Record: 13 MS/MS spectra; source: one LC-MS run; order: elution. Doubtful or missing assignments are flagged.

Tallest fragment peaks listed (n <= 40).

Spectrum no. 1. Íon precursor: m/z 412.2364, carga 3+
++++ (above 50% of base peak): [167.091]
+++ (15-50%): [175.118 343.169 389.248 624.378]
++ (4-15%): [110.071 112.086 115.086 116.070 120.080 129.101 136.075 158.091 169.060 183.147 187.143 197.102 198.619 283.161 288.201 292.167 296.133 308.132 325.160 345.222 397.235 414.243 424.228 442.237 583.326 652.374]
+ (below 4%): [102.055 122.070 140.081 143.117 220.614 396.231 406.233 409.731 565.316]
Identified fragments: a1 (102.055); Imm-H (110.071); Imm-R-NH3 (112.086); y1-NH3 (158.091); b2-H2O (169.060); y1 (175.118); y4-H2O 2+ (283.161); y2 (288.201); y4 2+ (292.167); int H[Carbamidomethyl]T (296.133); b3-H2O (325.160); b3 (343.169); y3 (389.248); y6 2+ (397.235); prec-H2O 3+ (406.233); a4 (414.243); b4-H2O (424.228); b4 (442.237); y4-H2O (565.316); y4 (583.326); a6 (624.378); b6 (652.374)
Proposed sequence: EGRVPLH[Carbamidomethyl]TLR
ID confidence: very likely, 90%
Alternative assignments: none found
Precursor mass error: -5.5 ppm | Explained intensity: 55% | From protein: Small ribosomal subunit protein uS3 (rpsC, Q9L0D4) | Position in protein: 169-178

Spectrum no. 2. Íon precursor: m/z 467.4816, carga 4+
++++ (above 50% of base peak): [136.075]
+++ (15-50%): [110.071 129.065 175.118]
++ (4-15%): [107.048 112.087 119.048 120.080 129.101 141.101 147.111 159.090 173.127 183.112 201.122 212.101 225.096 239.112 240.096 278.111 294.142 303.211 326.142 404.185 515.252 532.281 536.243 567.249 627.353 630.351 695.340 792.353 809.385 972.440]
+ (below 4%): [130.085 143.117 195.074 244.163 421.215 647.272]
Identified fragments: Imm-H (110.071); Imm-R-NH3 (112.087); y1-H2O (129.101); y1-NH3 (130.085); Imm-Y (136.075); y1 (147.111); int VT-CO (173.127); int VT-H2O (183.112); int VT (201.122); int HS (225.096); int TH (239.112); b2-H2O (240.096); int YN (278.111); y2 (303.211); int THS (326.142); y4-NH3 (515.252); y4 (532.281); y5 (695.340); y6-NH3 (792.353); y6 (809.385); y7 (972.440)
Proposed sequence: EQVTHSLVYNYNDRK as its M+1 isotope
ID confidence: very likely, 90%
Alternative assignments: none found
Explained intensity: 67% | From protein: Large ribosomal subunit protein bL20 (rplT, O88058) | Position in protein: 37-51

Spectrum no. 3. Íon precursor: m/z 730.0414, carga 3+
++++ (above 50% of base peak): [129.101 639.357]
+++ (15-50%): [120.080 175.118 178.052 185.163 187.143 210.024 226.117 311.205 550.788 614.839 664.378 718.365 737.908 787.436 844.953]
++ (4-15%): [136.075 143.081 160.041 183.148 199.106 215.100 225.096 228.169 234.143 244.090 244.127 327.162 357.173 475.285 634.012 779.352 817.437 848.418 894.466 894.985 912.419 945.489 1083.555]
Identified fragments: y1-H2O (129.101); b2 (143.081); b3-H2O (226.117); y2 (234.143); b3 (244.127); y4 (475.285); y7 (718.365); y8 (817.437); b19-NH3 2+ (848.418); y10 (945.489)
Proposed sequence: AATITAKPTGDNTGAVGADLQSK as its M+1 isotope
ID confidence: likely, 80%
Alternative assignments: AATITAKPTGDN[Deamidated]TGAVGADLQSK, long shot, 10%
The extra dalton could be deamidation or an isotope peak.
From protein: Integral membrane efflux protein (SCO2164, Q8CK05) | Position in protein: 800-822

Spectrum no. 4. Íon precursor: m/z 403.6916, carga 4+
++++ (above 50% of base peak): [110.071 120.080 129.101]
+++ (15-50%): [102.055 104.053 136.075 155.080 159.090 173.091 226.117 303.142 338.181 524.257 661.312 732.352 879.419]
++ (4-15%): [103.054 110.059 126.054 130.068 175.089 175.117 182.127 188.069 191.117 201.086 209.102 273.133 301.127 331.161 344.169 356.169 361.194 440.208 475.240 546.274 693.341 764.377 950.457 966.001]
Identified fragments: Imm-E (102.055); Imm-M (104.053); Imm-H (110.071); Imm-F (120.080); Imm-Y (136.075); Imm-W (159.090); int AE-CO (173.091); a2 (175.089); int AE (201.086); int AH (209.102); int HY-CO (273.133); int HY (301.127); y4 2+ (331.161); y2-NH3 (344.169); int FAH (356.169); y2 (361.194); b8 2+ (440.208); y3 (524.257); y4 (661.312); y5 (732.352); b8 (879.419); b9 (950.457)
Proposed sequence: MAESNKAFAHYRW as its M+1 isotope
ID confidence: very likely, 85%
Alternative assignments: none of these, long shot, 15%
Explained intensity: 63% | From protein: Small ribosomal subunit protein uS7 (rspG, Q9L0K4) | Position in protein: 144-156

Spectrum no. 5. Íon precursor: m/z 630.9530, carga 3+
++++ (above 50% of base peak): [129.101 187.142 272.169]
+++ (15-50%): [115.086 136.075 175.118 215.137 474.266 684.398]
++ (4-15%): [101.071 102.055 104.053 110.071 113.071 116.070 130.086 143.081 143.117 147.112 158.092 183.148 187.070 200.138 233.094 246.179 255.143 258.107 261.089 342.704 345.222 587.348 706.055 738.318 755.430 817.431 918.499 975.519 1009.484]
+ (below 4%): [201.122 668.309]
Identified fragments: Imm-E (102.055); Imm-M (104.053); Imm-H (110.071); Imm-Y (136.075); y1-NH3 (158.092); y1 (175.118); int EG (187.070); a2 (187.142); b2 (215.137); int ME-CO (233.094); y2-NH3 (255.143); int ME (261.089); y2 (272.169); y6 (668.309); y9 (1009.484)
Proposed sequence: TLMEGEGYPMIGSHDPR as its M+1 isotope
ID confidence: likely, 75%
Alternative assignments: none of these, long shot, 25%

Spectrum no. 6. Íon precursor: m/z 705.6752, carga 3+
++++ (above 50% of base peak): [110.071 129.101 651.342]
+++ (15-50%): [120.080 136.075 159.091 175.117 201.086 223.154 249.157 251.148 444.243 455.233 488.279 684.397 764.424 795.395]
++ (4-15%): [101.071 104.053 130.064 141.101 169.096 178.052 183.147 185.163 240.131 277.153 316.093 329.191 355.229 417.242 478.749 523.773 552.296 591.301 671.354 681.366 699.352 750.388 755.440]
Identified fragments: Imm-Q (101.071); Imm-M (104.053); Imm-Y (136.075); y1 (175.117); y3 (417.242); y4 (488.279); y5 (651.342); y6 (764.424)
Proposed sequence: MKVVC[Carbamidomethyl]GGTSMGNQIYALER as its M+1 isotope
ID confidence: very likely, 90%
Alternative assignments: none found
Explained intensity: 30% | From protein: ATP-dependent RNA helicase (SCO4096, Q9RKJ0) | Position in protein: 163-181

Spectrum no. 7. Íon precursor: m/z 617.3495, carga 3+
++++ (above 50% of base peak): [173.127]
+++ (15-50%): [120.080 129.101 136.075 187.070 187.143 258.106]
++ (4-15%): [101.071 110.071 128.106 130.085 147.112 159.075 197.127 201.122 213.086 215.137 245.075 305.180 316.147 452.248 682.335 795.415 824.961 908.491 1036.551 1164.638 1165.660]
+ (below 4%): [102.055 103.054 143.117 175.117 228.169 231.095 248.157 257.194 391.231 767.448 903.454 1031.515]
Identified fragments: Imm-Q (101.071); Imm-E (102.055); Imm-F (120.080); y1-H2O (129.101); y1-NH3 (130.085); y1 (147.112); int GT (159.075); a2 (173.127); int DA (187.070); int IT-CO (187.143); int IT-H2O (197.127); b2 (201.122); int TE-H2O (213.086); int IT (215.137); int VK (228.169); int TE (231.095); y2 (248.157); int KK (257.194); int DAA (258.106); y3 (305.180); b3 (316.147); y4 (452.248); y6 (682.335); y14 2+ (767.448); y7 (795.415); y15 2+ (824.961); y8 (908.491); y9 (1036.551); y10 (1164.638)
Proposed sequence: SLDAAVKKQIITEFGTK as its M+1 isotope
ID confidence: near certain, 99%
Alternative assignments: none found
Explained intensity: 87% | From protein: Small ribosomal subunit protein uS15 (rpsO, O86655) | Position in protein: 2-18

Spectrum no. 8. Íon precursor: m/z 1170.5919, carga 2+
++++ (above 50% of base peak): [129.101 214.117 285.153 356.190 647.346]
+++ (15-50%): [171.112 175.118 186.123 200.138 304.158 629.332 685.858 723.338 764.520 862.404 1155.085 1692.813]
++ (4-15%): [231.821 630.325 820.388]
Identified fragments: y1-H2O (129.101); int VA (171.112); a2 (186.123); y2-H2O (200.138); b2 (214.117); b3 (285.153); b4 (356.190); b6-H2O (629.332); b6-NH3 (630.325); b6 (647.346); y8 (862.404); y16 (1692.813)
Proposed sequence: NVAAKYPDTTFGIVDDATIEAK as its M+1 isotope
ID confidence: toss-up, 60%
Alternative assignments: none of these, toss-up, 40%

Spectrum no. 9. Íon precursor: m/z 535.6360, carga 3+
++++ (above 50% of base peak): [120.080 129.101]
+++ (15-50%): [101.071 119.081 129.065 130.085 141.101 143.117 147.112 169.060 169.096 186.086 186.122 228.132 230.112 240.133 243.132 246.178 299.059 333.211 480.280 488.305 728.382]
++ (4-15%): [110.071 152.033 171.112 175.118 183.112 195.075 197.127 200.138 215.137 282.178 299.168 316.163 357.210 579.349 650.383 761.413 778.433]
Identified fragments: Imm-Q (101.071); Imm-F (120.080); y1-H2O (129.101); y1-NH3 (130.085); y1 (147.112); b2 (230.112); y2 (246.178); int AVQ (299.168); y3 (333.211); y4 (480.280); y5 (579.349); y6 (650.383); b6 (728.382); y7-NH3 (761.413); y7 (778.433)
Proposed sequence: TQIK[Carbamidomethyl]EAVQAVFSVK
ID confidence: toss-up, 50%
Alternative assignments: TQIKE[Carbamidomethyl]AVQAVFSVK, long shot, 10%; [Carbamidomethyl]-TQIKEAVQAVFSVK, long shot, 10%; none of these, long shot, 30%
These differ only in where the modification sits.

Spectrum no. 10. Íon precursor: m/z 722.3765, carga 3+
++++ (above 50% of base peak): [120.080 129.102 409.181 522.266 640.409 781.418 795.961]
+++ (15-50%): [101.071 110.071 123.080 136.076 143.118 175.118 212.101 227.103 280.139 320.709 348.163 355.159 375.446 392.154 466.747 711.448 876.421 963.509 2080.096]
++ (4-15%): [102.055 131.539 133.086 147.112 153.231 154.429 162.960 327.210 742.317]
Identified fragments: Imm-Q (101.071); Imm-E (102.055); Imm-H (110.071); Imm-F (120.080); y1-H2O (129.102); y1 (147.112); b2 (280.139); int PEQ (355.159); b3 (409.181); b4 (522.266); b7 (876.421); y8 (963.509)
Proposed sequence: [Carbamyl]-HVEIPEQVVQVNDEIFVK
ID confidence: toss-up, 40%
Alternative assignments: none of these, toss-up, 60%

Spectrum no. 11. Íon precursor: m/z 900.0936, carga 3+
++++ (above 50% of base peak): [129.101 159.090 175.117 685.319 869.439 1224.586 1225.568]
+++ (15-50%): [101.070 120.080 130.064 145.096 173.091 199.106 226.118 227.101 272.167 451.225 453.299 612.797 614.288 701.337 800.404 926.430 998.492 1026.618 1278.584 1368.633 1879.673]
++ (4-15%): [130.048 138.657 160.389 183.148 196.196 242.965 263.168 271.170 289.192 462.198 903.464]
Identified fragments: Imm-Q (101.070); Imm-F (120.080); a2 (145.096); Imm-W (159.090); b2 (173.091); y1 (175.117); int PE-CO (199.106); y3 2+ (226.118); int PE (227.101); y3 (451.225); y10 2+ (612.797); y4 (614.288); y5 (685.319); b7 (701.337); b8 (800.404); y7 (869.439); y8 (998.492); y10 (1224.586); y12 (1368.633)
Proposed sequence: TADGEKVVGSWQAGSPEEALAYFER as its M+1 isotope
ID confidence: very likely, 90%
Alternative assignments: none found
Explained intensity: 60% | From protein: DUF349 domain-containing protein (SCO1511, Q8CK26) | Position in protein: 19-43

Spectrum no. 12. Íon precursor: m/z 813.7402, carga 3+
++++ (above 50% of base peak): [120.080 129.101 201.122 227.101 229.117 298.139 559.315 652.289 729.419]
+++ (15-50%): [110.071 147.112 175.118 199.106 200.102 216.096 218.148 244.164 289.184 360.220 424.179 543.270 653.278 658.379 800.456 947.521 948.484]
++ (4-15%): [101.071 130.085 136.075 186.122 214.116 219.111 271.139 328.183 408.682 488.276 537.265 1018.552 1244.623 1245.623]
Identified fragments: Imm-Q (101.071); Imm-F (120.080); y1-H2O (129.101); y1-NH3 (130.085); y1 (147.112); int VN-CO (186.122); int TP (199.106); int AQ (200.102); a2 (201.122); int VN (214.116); int NT (216.096); y2 (218.148); int AF (219.111); int PE (227.101); b2 (229.117); int AQA (271.139); y3 (289.184); int PEA (298.139); b3 (328.183); y4 (360.220); int PPND (424.179); y5 (488.276); int PPNDL (537.265); b5 (543.270); y6 (559.315); int PPNDLD (652.289); y7 (658.379); y8 (729.419); y9 (800.456); y10 (947.521); y19 2+ (948.484); y11 (1018.552)
Proposed sequence: DLVNTPPNDLDPEAFAAVAQAAAK as its M+1 isotope
ID confidence: near certain, 98%
Alternative assignments: none found
Explained intensity: 87% | From protein: Probable cytosol aminopeptidase (pepA, Q9S2Q7) | Position in protein: 202-225

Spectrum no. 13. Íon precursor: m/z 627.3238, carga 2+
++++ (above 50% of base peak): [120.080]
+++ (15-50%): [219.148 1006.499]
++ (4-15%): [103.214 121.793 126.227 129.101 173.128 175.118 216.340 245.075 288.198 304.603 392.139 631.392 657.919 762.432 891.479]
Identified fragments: Imm-F (120.080); y1 (175.118); a2 (219.148); int DE (245.075); y2 (288.198); y5 (631.392); y6 (762.432); y7 (891.479); y8 (1006.499)
Proposed sequence: VFDEMMLVLR as its M+1 isotope
ID confidence: near certain, 99%
Alternative assignments: none found
Explained intensity: 79% | From protein: PhoH-like protein (SCO2532, Q9L2L5) | Position in protein: 72-81

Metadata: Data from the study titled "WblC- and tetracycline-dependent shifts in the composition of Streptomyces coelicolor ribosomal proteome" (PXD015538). Sample species: Streptomyces coelicolor A3(2). The study tests whether the antibiotic-responsive transcription factor WblC (WhiB7) changes the protein composition of ribosomes during tetracycline stress in Streptomyces coelicolor. 70S ribosome fractions from untreated wild type, tetracycline-treated wild type and tetracycline-treated ΔwblC cells were compared by label-free quantitative proteomics. Recorded for this sample: strain: A3(2); material: 70S ribosome fraction; genotype: wblC deletion mutant; treatment: tetracycline; dose: 0.25 µg/ml; time: 2 h. The proteins were cleaved with trypsin. Instrument: Q Exactive; fragmentation: HCD.